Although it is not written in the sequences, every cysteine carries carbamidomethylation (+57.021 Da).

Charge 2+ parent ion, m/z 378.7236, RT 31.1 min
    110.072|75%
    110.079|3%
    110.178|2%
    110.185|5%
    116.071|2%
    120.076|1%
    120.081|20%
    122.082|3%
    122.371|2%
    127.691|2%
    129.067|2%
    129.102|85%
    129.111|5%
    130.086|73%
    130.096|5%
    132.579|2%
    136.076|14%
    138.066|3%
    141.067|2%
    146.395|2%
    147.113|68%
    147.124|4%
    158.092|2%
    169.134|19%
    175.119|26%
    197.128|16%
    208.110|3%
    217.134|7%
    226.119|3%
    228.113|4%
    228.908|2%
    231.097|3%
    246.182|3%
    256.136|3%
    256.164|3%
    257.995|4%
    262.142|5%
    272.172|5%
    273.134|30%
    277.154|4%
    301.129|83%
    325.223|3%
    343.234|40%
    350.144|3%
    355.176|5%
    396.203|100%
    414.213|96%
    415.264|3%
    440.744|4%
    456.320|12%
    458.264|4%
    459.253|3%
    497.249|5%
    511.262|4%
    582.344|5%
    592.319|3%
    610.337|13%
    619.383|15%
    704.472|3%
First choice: HYLPVK [moderate, 80%]; or HYIPVK [very low, 15%]
These differ only by I and L, which have the same mass.
Fragment annotation, taking the likeliest candidate:
  110.07 immonium H
  129.10 y1-H2O
  130.09 y1-NH3
  136.08 immonium Y
  147.11 y1
  169.13 int. PV-CO
  197.13 int. PV
  246.18 y2
  256.14 b4++
  273.13 a2
  277.15 int. YL
  301.13 b2
  325.22 y3-H2O
  343.23 y3
  396.20 b3-H2O
  414.21 b3
  456.32 y4
  511.26 b4
  582.34 a5
  592.32 b5-H2O
  610.34 b5
  619.38 y5

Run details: Sample organism: Homo sapiens. Protein digestion was performed with trypsin. Fragmentation technique: HCD.